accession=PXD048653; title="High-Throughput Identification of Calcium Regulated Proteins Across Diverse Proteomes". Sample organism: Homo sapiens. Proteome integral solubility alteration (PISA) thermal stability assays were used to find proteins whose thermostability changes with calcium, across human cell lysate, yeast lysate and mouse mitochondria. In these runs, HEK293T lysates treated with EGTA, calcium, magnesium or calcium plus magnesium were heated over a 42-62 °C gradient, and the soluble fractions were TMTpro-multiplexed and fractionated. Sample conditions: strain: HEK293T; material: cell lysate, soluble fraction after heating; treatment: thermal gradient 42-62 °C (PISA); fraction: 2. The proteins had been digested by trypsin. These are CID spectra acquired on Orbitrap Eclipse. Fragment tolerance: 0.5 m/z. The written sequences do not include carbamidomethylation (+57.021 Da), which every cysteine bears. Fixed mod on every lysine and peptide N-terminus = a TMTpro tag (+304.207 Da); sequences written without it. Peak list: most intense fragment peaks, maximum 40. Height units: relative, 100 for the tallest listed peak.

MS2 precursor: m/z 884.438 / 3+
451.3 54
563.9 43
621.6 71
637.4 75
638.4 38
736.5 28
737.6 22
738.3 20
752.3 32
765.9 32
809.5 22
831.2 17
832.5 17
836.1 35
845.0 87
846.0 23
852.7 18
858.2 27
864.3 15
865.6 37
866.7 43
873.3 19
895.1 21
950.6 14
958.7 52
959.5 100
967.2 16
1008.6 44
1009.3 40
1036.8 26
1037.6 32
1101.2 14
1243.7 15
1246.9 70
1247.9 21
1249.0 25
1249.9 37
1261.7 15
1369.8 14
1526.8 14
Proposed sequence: RNYSWDDQCSAVEVGEK (99%)
Calculated mass: 2650.2943 Da | Bonds covered: 9 of 16 | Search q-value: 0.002 | Species: Homo sapiens | Precursor neutral mass: 2650.292 Da | Order not fixed by the main ion series: R1-Y3, S4-D6, C9-V12
Labelled peaks:
451.3	y1
563.9	b6^2
621.6	b7^2
637.4	y3
638.4	y3 isotope
736.5	y4
738.3	b3
865.6	y5
958.7	b13^2
1036.8	b15^2
1101.2	b16^2
1369.8	b8